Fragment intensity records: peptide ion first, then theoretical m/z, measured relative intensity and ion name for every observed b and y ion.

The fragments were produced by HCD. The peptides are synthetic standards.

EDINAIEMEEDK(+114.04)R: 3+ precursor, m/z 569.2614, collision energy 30
picco 175.12: 210 y1
picco 209.13: 120 y2²⁺
picco 245.08: 360 b2
picco 417.26: 539 y2
picco 461.21: 220 y6²⁺
picco 525.73: 210 y7²⁺
picco 532.28: 569 y3
picco 543.24: 380 b5
picco 582.27: 150 y8²⁺
picco 617.79: 170 y9²⁺
picco 656.33: 120 b6
picco 661.33: 839 y4
picco 674.81: 110 y10²⁺
picco 785.37: 90 b7
picco 790.37: 919 y5
picco 921.41: 999 y6
picco 1050.45: 949 y7
picco 1163.54: 120 y8

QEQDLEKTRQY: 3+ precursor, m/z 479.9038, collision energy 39
picco 182.08: 170 y1
picco 258.11: 110 b2
picco 310.14: 70 y2
picco 348.20: 260 y5²⁺
picco 412.72: 120 y6²⁺
picco 466.24: 290 y3
picco 469.26: 200 y7²⁺
picco 501.19: 10 b4
picco 526.77: 170 y8²⁺
picco 564.79: 40 b9²⁺
picco 567.29: 999 y4
picco 590.80: 30 y9²⁺
picco 628.82: 40 b10²⁺
picco 655.32: 10 y10²⁺
picco 695.38: 679 y5
picco 824.43: 390 y6
picco 937.51: 90 y7
picco 1052.54: 60 y8

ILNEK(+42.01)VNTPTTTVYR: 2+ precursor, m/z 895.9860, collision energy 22
picco 175.12: 80 y1
picco 227.18: 70 b2
picco 338.18: 200 y2
picco 341.22: 70 b3
picco 437.25: 90 y3
picco 470.26: 130 b4
picco 538.30: 100 y4
picco 639.35: 60 y5
picco 640.37: 310 b5
picco 661.36: 60 y11²⁺
picco 725.88: 50 y12²⁺
picco 739.43: 440 b6
picco 782.90: 330 y13²⁺
picco 837.45: 929 y7
picco 839.44: 70 y14²⁺
picco 853.48: 150 b7
picco 938.49: 350 y8
picco 954.53: 330 b8
picco 1052.54: 999 y9
picco 1151.61: 579 y10
picco 1152.63: 120 b10
picco 1253.67: 20 b11
picco 1321.71: 200 y11
picco 1354.72: 20 b12
picco 1450.75: 80 y12
picco 1453.79: 40 b13
picco 1564.80: 50 y13
picco 1616.85: 20 b14

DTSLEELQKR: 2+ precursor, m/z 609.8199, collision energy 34
picco 175.12: 220 y1
picco 217.08: 150 b2
picco 303.21: 100 y2
picco 304.11: 100 b3
picco 337.20: 20 y5²⁺
picco 401.72: 60 y6²⁺
picco 417.20: 20 b4
picco 431.27: 160 y3
picco 458.27: 140 y7²⁺
picco 501.78: 220 y8²⁺
picco 544.36: 320 y4
picco 546.24: 20 b5
picco 552.31: 90 y9²⁺
picco 673.40: 539 y5
picco 675.28: 10 b6
picco 802.44: 999 y6
picco 915.53: 350 y7
picco 1002.56: 440 y8

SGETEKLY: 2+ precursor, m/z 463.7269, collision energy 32
picco 145.06: 859 b2
picco 182.08: 999 y1
picco 274.10: 290 b3
picco 295.17: 140 y2
picco 375.15: 80 b4
picco 423.26: 390 y3
picco 504.19: 110 b5
picco 552.30: 210 y4
picco 632.29: 70 b6
picco 653.35: 340 y5
picco 745.37: 240 b7
picco 782.39: 120 y6
picco 839.41: 130 y7

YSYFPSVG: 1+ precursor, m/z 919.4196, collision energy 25
picco 175.11: 20 y2
picco 251.10: 20 b2
picco 262.14: 20 y3
picco 359.19: 999 y4
picco 414.17: 160 b3
picco 506.26: 170 y5
picco 561.23: 80 b4
picco 658.29: 20 b5
picco 669.32: 20 y6
picco 745.32: 20 b6
picco 844.39: 60 b7

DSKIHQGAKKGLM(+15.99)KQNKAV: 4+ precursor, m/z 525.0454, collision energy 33
picco 118.09: 599 y1
picco 189.12: 866 y2
picco 203.07: 266 b2
picco 216.13: 333 y4²⁺
picco 280.16: 44 y5²⁺
picco 291.16: 266 b5²⁺
picco 317.22: 155 y3
picco 331.16: 200 b3
picco 344.21: 89 y6²⁺
picco 355.19: 555 b6²⁺
picco 365.21: 44 b10³⁺
picco 383.70: 111 b7²⁺
picco 417.73: 44 y7²⁺
picco 419.21: 44 b8²⁺
picco 421.91: 89 b12³⁺
picco 431.26: 178 y4
picco 444.25: 444 b4
picco 463.61: 67 y13³⁺
picco 470.92: 44 b13³⁺
picco 474.27: 178 y8²⁺
picco 483.26: 111 b9²⁺
picco 502.78: 133 y9²⁺
picco 506.29: 311 y14³⁺
picco 513.62: 333 b14³⁺
picco 547.31: 178 b10²⁺
picco 551.98: 999 y15³⁺
picco 556.31: 155 b15³⁺
picco 559.32: 244 y5
picco 566.83: 222 y10²⁺
picco 575.82: 44 b11²⁺
picco 581.30: 955 b5
picco 589.67: 999 y16³⁺
picco 594.32: 266 b16³⁺
picco 630.88: 133 y11²⁺
picco 632.36: 799 b12²⁺
picco 637.02: 644 b17³⁺
picco 660.70: 400 b18³⁺
picco 661.38: 533 y18³⁺
picco 666.40: 89 y12²⁺
picco 687.41: 222 y6
picco 694.91: 755 y13²⁺
picco 705.88: 67 b13²⁺
picco 758.94: 333 y14²⁺
picco 769.93: 89 b14²⁺
picco 827.46: 89 y15²⁺
picco 834.45: 111 y7

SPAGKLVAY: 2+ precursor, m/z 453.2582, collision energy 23
picco 182.08: 490 y1
picco 185.09: 360 b2
picco 253.12: 400 y2
picco 256.13: 160 b3
picco 313.15: 10 b4
picco 327.20: 30 b7²⁺
picco 352.19: 20 y3
picco 361.22: 40 y7²⁺
picco 362.72: 140 b8²⁺
picco 409.74: 999 y8²⁺
picco 441.25: 30 b5
picco 554.33: 60 b6
picco 593.37: 30 y5
picco 650.39: 310 y6
picco 653.40: 440 b7
picco 721.42: 649 y7
picco 724.44: 470 b8
picco 818.48: 40 y8